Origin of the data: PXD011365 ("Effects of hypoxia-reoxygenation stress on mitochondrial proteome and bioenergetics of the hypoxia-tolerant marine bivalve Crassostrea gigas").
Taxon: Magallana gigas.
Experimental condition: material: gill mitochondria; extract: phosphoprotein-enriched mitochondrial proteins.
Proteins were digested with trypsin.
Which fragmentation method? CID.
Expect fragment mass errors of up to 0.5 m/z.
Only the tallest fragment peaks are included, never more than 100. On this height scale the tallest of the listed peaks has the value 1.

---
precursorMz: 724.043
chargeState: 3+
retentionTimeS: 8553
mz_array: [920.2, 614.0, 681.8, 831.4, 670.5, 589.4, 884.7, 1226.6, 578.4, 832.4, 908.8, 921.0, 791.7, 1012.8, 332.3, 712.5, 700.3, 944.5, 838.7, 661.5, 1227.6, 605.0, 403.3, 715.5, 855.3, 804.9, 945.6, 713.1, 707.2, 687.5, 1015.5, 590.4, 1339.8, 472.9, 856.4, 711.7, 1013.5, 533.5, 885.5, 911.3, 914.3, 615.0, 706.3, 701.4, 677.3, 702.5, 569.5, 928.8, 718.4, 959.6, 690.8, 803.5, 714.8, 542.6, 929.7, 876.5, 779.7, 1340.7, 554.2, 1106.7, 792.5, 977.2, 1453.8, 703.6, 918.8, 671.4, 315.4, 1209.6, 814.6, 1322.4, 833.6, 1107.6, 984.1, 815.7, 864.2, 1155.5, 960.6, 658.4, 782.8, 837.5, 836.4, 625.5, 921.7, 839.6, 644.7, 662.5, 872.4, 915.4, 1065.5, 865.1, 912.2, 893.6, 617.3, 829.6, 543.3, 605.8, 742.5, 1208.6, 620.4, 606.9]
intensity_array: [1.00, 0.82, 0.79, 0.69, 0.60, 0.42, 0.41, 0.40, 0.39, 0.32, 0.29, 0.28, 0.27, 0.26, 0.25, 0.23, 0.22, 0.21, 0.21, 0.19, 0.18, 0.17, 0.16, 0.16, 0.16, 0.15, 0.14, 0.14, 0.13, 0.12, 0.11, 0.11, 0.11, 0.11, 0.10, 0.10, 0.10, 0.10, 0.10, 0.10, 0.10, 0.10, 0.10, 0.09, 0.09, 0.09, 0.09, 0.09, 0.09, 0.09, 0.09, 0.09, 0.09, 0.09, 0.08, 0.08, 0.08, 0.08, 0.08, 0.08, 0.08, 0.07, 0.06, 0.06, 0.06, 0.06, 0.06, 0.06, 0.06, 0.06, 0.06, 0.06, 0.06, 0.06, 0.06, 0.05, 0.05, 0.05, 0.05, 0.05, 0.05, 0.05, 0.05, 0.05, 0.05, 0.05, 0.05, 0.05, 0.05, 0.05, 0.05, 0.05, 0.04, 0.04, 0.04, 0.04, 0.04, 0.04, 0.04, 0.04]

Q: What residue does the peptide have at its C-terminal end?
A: Lysine, K.

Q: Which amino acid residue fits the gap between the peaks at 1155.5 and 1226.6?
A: Taking the difference yields 71.1, in agreement with alanine (A), residue mass 71.0.

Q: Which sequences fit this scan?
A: QLAGGDSLINDAAIIEWANAK - 0.99

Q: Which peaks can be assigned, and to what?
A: {"920.2": "b18++", "614.0": "b13++", "831.4": "y7", "670.5": "b14++", "589.4": "y5", "884.7": "b17++", "1226.6": "b13", "578.4": "b12++", "832.4": "y7 M+1", "791.7": "b16++", "1012.8": "b20++ or y20-H2O++", "332.3": "y3", "944.5": "y8", "661.5": "b14-H2O++", "1227.6": "b13 M+1", "605.0": "b13-H2O++", "403.3": "y4", "945.6": "y8 M+1", "1015.5": "y9", "590.4": "y5 M+1", "1339.8": "b14", "472.9": "y8++", "718.4": "y6", "714.8": "y13++", "1340.7": "b14 M+1", "977.2": "b19++", "1155.5": "b12", "658.4": "y12++", "837.5": "b9-H2O", "872.4": "y16++", "742.5": "b8", "1208.6": "b13-H2O"}

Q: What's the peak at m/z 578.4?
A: The signal at m/z 578.4 is annotated b12++: the first 12 residues (QLAGGDSLINDA), charge 2+.

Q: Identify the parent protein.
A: Plastin-3 (CGI_10020447, K1R2D6), residues 398 to 418; number of other genes with the same peptide: 5.

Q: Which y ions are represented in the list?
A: y3, y4, y5, y6, y7, y8, y9, y12, y13 and y16.